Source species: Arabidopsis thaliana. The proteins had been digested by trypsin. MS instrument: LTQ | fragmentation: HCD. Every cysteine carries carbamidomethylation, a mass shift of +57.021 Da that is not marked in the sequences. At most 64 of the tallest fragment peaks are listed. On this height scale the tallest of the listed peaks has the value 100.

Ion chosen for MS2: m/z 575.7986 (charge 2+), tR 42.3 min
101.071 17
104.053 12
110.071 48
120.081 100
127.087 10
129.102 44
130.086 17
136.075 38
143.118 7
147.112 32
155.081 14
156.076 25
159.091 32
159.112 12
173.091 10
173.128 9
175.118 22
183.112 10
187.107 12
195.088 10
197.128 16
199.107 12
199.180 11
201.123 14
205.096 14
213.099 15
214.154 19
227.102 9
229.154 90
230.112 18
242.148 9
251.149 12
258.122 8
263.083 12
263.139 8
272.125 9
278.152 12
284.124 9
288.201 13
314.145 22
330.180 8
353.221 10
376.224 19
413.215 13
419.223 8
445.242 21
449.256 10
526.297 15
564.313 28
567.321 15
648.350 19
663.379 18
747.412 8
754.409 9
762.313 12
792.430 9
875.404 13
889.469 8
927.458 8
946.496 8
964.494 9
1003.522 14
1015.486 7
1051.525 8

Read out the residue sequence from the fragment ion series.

The precursor m/z of 575.7986 at charge 2+ translates to a neutral mass of 1149.583 Da.

The y series goes from the C-terminus, and its starting value is water plus a proton (19.018):
y1 175.118: +156.100 = R
y2 288.201: +113.083 = L/I
y4 564.313: +276.112 = a gap that could be E + F
y5 663.379: +99.066 = V
y6 792.430: +129.051 = E
y7 889.469: +97.039 = P
y8 946.496: +57.027 = G
y9 1003.522: +57.026 = G
From the end of the y ladder to the whole peptide (MH+): 147.07 = F

Result: FGGPEV<gap 276.112>LR, incomplete where a mass is shown. Mass does not tell L from I, so L stands for either.

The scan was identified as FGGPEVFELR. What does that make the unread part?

276.112 Da is FE, whose residues add up to 276.111.
The peptide's calculated mass is 1149.582 Da.

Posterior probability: 99%
Assigned peaks:
120.081 → imm. F
564.313 → y4
175.118 → y1
445.242 → y7 2+
663.379 → y5
205.096 → b2
1003.522 → y9
288.201 → y2
792.430 → y6
284.124 → GPE internal
889.469 → y7
946.496 → y8